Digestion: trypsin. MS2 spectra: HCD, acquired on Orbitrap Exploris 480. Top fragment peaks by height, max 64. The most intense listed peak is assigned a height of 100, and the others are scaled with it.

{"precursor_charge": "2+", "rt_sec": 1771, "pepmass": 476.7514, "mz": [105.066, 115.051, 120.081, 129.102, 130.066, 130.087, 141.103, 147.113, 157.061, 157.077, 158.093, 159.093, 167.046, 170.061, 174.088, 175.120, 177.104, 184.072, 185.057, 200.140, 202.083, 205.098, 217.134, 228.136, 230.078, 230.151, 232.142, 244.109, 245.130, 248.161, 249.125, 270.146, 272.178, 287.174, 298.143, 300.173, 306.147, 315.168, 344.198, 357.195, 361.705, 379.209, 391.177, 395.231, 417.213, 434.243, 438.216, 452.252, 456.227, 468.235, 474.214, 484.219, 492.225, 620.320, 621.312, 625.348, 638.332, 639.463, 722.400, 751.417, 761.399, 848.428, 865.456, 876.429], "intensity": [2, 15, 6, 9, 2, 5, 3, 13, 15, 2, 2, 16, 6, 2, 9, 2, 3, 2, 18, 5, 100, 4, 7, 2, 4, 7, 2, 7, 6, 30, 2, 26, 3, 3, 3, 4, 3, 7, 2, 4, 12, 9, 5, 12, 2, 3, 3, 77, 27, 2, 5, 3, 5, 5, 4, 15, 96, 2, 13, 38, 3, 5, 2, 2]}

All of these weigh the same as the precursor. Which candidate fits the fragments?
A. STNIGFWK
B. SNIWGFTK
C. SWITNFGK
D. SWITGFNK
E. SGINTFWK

Which one? B, SNIWGFTK. Matching the b and y ions to the spectrum gives 2 for A, 9 for B, 2 for C, 2 for D and 2 for E.

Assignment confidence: confident, 99%
Ion assignments:
- 202.08: b(2)
- 638.33: y(5)
- 452.25: y(4)
- 751.42: y(6)
- 248.16: y(2)
- 185.06: b(2)-NH3
- 159.09: imm(W)
- 147.11: y(1)
- 395.23: y(3)
- 174.09: a(2)
- 129.10: y(1)-H2O
- 315.17: b(3)
- 244.11: int(WG)
- 230.15: y(2)-H2O
- 120.08: imm(F)
- 620.32: y(5)-H2O
- 391.18: int(WGF)
- 200.14: int(NI-CO)
- 492.23: int(WGFT)
- 848.43: y(7)-NH3
- 130.09: y(1)-NH3
- 300.17: int(IW)
- 357.20: int(IWG)
- 205.10: int(GF)
- 306.15: int(GFT)
- 298.14: b(3)-NH3
- 287.17: a(3)
- 434.24: y(4)-H2O
- 272.18: int(IW-CO)
- 484.22: b(4)-NH3
- 177.10: int(GF-CO)
- 228.14: int(NI)
- 184.07: b(2)-H2O
- 468.24: prec-NH3 2+
- 865.46: y(7)
- 249.13: int(FT)
Probably co-isolated: GGDPFVFGR, 2+, precursor 476.24. Ions: b(2) 115.05, y(1) 175.12, b(3) 230.08, y(2) 232.14, y(3) 379.21, y(5) 625.35, y(6) 722.40